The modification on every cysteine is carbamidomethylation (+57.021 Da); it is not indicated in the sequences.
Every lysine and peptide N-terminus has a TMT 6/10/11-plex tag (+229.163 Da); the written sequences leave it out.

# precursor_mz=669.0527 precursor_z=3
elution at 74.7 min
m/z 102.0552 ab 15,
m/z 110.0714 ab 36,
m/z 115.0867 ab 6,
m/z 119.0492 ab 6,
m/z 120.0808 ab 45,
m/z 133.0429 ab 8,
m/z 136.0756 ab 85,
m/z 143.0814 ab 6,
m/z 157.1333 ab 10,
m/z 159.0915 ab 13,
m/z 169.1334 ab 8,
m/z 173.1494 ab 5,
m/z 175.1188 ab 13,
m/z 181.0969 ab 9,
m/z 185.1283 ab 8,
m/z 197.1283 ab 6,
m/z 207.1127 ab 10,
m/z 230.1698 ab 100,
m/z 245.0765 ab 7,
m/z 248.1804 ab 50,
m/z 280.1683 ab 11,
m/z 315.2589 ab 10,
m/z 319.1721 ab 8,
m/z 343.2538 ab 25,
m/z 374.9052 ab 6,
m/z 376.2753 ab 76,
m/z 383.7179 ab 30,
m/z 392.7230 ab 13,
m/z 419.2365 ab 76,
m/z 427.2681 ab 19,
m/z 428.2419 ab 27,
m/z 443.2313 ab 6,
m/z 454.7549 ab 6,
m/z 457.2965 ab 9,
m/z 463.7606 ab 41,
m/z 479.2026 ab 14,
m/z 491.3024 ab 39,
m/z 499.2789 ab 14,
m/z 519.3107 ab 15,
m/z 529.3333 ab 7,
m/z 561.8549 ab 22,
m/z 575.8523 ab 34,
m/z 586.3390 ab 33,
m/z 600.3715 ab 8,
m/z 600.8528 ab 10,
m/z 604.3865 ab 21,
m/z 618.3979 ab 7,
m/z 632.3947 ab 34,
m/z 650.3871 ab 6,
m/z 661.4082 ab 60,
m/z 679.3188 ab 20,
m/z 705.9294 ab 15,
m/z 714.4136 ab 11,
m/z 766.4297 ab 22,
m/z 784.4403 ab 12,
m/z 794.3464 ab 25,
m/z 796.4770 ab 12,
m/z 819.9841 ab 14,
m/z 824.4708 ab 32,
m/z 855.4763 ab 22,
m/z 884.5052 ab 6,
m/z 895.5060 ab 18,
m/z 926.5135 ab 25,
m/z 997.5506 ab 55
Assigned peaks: 376.28 y1; 491.30 y2; 604.39 y3; 661.41 y4; 824.47 y5; 895.51 y6; 343.25 b1; 457.30 b2; 586.34 b3; 784.44 b5; 855.48 b6; 926.51 b7; 997.55 b8; 766.43 b5-H2O; 315.26 a1; 102.06 imm. E; 136.08 imm. Y; 230.17 intact tag
First choice: INEPTAAAIAYGLDK (medium); or INEPTAAALAYGLDK (very low)

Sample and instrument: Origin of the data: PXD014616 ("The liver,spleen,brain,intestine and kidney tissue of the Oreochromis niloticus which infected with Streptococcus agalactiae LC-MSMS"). Origin (species): Oreochromis niloticus niloticus. Sample details: fraction: 10. Digest: trypsin. These are HCD spectra acquired on Q Exactive.